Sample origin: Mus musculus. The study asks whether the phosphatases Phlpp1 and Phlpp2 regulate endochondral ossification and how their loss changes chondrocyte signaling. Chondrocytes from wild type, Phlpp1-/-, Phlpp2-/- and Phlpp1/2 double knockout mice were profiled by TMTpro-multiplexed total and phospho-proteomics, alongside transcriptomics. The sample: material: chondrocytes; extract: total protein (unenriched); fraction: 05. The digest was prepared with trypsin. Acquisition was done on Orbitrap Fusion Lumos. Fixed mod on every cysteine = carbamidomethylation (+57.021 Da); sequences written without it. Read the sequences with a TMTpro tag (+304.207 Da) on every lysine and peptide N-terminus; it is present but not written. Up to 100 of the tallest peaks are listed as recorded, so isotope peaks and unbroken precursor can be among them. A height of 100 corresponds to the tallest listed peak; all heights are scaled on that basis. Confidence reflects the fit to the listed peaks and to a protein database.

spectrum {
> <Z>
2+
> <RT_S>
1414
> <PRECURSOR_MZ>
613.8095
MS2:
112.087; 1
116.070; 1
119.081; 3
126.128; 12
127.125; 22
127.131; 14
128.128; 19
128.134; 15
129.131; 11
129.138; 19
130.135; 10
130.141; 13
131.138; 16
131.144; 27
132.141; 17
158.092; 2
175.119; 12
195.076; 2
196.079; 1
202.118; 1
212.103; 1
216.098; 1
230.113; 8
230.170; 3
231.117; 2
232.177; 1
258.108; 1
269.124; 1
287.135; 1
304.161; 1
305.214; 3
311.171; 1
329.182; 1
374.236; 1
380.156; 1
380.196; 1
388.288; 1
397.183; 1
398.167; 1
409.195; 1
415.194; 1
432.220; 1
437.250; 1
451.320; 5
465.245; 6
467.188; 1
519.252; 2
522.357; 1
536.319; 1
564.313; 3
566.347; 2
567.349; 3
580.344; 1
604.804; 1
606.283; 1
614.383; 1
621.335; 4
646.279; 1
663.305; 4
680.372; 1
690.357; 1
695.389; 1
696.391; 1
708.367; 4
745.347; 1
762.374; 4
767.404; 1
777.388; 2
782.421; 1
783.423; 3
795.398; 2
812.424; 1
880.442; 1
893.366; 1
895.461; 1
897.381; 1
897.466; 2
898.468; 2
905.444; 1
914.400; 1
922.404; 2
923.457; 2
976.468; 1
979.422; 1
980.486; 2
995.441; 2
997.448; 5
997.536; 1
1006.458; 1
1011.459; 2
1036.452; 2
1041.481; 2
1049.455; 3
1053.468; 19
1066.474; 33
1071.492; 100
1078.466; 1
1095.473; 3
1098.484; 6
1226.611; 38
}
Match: CVGSSQER
Estimated probability: 99%
Not ruled out: none
PTMs: only the fixed ones
Elemental formula: C42[13C]7H84N14[15N]2O18S
Calculated monoisotopic mass: 1225.6046 Da
Precursor error: -0.1 ppm
Bonds covered: 7 of 7
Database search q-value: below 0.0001
Source protein: Melanotransferrin (Meltf, Q9R0R1)
Protein positions: 545-552
Protein's organism: Mus musculus
Stretches of unproven order: none
Annotated peaks:
112.087,imm. R-NH3
126.128,reporter ion
127.125,reporter ion
127.131,reporter ion
128.128,reporter ion
128.134,reporter ion
129.131,reporter ion
129.138,reporter ion
130.135,reporter ion
130.141,reporter ion
131.138,reporter ion
131.144,reporter ion
132.141,reporter ion
158.092,y1-NH3
175.119,y1
287.135,y2-NH3
304.161,y2
305.214,intact tag
415.194,y3-NH3
432.220,y3
437.250,a1
465.245,b1
519.252,y4
536.319,a2
564.313,b2
604.804,precursor-H2O²⁺
606.283,y5
621.335,b3
646.279,y6-NH3
663.305,y6
680.372,a4
690.357,b4-H2O
708.367,b4
745.347,y7-NH3
762.374,y7
767.404,a5
777.388,b5-H2O
795.398,b5
895.461,a6
905.444,b6-H2O
923.457,b6
1226.611,precursor